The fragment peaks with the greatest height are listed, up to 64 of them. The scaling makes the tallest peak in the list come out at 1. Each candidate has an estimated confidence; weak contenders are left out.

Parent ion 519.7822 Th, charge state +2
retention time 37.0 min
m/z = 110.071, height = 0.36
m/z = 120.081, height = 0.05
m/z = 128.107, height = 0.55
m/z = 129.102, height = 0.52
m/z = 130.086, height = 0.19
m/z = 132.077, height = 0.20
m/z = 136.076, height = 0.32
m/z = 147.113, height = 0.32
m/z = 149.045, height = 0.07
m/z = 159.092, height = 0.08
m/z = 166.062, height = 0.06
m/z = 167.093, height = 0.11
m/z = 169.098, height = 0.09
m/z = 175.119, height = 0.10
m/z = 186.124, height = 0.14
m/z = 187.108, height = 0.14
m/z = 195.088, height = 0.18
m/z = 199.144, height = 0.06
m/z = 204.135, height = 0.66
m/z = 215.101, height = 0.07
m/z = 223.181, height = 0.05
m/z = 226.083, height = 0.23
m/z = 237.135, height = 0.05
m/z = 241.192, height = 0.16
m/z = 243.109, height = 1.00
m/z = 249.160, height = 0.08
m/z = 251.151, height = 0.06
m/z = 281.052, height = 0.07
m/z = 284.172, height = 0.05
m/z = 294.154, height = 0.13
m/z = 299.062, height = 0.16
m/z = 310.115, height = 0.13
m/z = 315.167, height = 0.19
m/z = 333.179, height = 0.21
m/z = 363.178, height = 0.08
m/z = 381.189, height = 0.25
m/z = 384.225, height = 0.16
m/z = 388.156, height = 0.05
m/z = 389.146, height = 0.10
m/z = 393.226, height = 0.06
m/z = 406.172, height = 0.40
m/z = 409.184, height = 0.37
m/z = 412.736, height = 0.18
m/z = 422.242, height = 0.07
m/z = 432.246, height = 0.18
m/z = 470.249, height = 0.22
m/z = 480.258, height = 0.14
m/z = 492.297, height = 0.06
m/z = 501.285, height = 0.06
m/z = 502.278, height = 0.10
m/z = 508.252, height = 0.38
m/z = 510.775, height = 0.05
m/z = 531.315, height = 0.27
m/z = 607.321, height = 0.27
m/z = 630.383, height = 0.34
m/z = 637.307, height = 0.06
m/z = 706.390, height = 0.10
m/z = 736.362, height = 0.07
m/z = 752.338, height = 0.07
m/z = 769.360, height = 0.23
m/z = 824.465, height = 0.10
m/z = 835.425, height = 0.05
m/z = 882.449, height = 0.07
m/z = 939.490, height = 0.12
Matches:
  VDGHVVVEGK - 99%
Modifications: none; Precursor mass error: -0.7 ppm; Matched intensity: 58%; Protein match: SHSP domain-containing protein (101736652, A0A8R1WFA8); Organism: Bombyx mori; Residues whose order the peaks leave open: none
Ions assigned:
imm H	110.071
y1-H2O	129.102
y1-NH3	130.086
y1	147.113
internal GH-CO	167.093
y2-H2O	186.124
a2	187.108
internal GH	195.088
internal VV	199.144
y2	204.135
b2	215.101
internal HV	237.135
internal GHV	294.154
internal DGH	310.115
y3-H2O	315.167
y3	333.179
a4	381.189
y7^2+	384.225
internal GHVV	393.226
b4	409.184
y8^2+	412.736
y4	432.246
y9^2+	470.249
a5	480.258
b5	508.252
p-H2O^2+	510.775
y5	531.315
b6	607.321
y6	630.383
b7	706.390
y8	824.465
b8	835.425
y9	939.490

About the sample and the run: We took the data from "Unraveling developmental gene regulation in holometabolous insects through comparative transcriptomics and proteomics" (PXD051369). The sample under study is from Bombyx mori. Enzyme used for proteolysis: trypsin. Fragmentation: HCD; instrument: Orbitrap Exploris 480.